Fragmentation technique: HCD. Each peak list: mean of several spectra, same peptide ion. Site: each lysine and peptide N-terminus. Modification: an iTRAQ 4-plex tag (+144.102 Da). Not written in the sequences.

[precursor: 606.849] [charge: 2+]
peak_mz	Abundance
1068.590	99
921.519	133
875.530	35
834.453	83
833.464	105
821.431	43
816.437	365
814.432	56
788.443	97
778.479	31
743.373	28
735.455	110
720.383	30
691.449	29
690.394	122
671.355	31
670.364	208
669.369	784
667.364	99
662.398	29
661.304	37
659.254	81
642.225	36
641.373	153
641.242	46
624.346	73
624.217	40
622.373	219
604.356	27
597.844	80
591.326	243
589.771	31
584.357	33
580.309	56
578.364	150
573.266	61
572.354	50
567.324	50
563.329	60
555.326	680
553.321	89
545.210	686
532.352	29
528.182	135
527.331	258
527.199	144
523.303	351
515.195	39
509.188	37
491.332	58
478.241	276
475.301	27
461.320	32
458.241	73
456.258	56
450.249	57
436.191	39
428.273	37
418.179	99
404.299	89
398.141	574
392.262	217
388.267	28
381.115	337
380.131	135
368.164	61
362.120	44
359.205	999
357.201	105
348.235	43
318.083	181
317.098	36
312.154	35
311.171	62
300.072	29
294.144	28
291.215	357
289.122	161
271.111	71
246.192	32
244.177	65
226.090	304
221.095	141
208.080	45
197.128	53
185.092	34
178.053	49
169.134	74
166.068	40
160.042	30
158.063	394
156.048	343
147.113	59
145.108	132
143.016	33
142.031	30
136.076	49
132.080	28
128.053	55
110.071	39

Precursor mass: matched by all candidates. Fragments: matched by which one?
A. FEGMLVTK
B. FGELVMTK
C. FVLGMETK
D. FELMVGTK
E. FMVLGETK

Option B. Match counts for b and y ions: 7 for A, 10 for B, 4 for C, 4 for D and 4 for E.

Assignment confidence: firm, 99%
Peak annotations: 145.108 cleaved tag, 291.215 y1+, 392.262 y2+, 450.249 a3+, 478.241 b3+, 523.303 y3+, 563.329 a4+, 591.326 b4+, 597.844 prec-H2O++, 604.356 y4-H2O+, 622.373 y4+, 662.398 a5+, 690.394 b5+, 735.455 y5+, 821.431 b6+, 921.519 y7+